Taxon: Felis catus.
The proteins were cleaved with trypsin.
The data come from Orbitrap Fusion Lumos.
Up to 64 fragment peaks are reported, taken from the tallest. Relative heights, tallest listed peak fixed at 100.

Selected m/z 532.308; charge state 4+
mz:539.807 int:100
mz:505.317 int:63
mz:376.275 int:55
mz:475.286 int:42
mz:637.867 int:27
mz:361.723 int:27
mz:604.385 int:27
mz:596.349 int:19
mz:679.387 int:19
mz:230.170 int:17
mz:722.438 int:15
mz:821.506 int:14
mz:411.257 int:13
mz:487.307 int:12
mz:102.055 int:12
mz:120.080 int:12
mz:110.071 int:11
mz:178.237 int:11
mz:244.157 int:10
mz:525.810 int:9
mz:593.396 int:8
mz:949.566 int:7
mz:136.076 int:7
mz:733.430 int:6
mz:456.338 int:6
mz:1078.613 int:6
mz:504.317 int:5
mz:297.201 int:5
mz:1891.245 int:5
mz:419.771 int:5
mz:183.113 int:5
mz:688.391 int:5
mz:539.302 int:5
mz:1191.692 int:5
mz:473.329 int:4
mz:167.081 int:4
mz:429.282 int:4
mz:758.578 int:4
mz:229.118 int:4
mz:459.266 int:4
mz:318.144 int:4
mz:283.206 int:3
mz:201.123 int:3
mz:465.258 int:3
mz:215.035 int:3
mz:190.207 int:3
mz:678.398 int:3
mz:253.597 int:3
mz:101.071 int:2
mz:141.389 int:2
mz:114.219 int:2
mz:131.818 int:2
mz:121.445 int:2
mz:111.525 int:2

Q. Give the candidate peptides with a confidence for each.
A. [+229.1629]-LLHEVQELTTEVEK[+229.1629]
Confidence in the match: 0.99

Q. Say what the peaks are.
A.
101.071	Imm-Q
102.055	Imm-E
110.071	Imm-H
201.123	internal EV-CO
229.118	internal EV
230.170	intact tag
244.157	y2-H2O++
297.201	b3++
361.723	b4++
376.275	y1
411.257	b5++
456.338	b2
475.286	b6++
487.307	y2-H2O
505.317	y2
539.807	b7++
593.396	b3
596.349	b8++
604.385	y3
637.867	b9-H2O++
688.391	b10-H2O++
722.438	b4
733.430	y4
821.506	b5
949.566	b6
1078.613	b7
1191.692	b8